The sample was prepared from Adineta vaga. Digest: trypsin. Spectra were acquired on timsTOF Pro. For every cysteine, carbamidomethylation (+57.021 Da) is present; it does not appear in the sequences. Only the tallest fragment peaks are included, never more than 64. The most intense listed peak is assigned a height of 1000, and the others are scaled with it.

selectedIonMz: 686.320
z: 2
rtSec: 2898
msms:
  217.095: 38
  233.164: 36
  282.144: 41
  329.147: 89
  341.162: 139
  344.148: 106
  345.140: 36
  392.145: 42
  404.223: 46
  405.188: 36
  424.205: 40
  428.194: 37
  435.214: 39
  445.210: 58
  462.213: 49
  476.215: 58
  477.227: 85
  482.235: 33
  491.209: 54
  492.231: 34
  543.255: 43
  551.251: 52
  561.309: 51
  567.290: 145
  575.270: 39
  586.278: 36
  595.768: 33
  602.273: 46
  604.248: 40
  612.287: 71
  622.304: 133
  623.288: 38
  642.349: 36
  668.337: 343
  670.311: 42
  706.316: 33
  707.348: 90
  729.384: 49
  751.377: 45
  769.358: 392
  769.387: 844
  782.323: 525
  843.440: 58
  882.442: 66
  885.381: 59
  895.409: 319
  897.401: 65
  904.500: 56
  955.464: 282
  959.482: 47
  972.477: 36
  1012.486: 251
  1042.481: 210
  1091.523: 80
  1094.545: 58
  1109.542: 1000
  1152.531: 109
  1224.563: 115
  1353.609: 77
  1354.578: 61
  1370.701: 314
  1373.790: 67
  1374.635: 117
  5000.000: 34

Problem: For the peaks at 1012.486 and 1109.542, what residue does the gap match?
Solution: Delta = 97.056; match: proline (P) (residue mass 97.053).

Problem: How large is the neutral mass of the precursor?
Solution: Applying (m/z − 1.00728) × 2 yields 1370.625 Da.

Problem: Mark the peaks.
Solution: 341.162 [internal PGW] | 404.223 [y3] | 543.255 [internal PGWTT] | 567.290 [y4] | 668.337 [y5] | 706.316 [internal PGWTTY] | 751.377 [y6-H2O] | 769.387 [y6] | 955.464 [y7] | 1012.486 [y8] | 1091.523 [y9-H2O] | 1109.542 [y9] | 1224.563 [y10]

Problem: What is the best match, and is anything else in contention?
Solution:
- FDPGWTTYTQR (prob. 0.99)

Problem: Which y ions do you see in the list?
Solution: y3, y4, y5, y6, y7, y8, y9 and y10.

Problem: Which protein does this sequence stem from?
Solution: alpha-L-rhamnosidase (XAT740_LOCUS36724, A0A815PFR9, Adineta ricciae), residues 647 to 657; the same sequence is also encoded elsewhere (other genes: 10).

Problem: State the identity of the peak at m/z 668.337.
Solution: The ion observed at m/z 668.337 is y5. It represents the last 5 residues (TYTQR), charge 1+.

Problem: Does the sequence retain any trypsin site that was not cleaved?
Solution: No site was missed.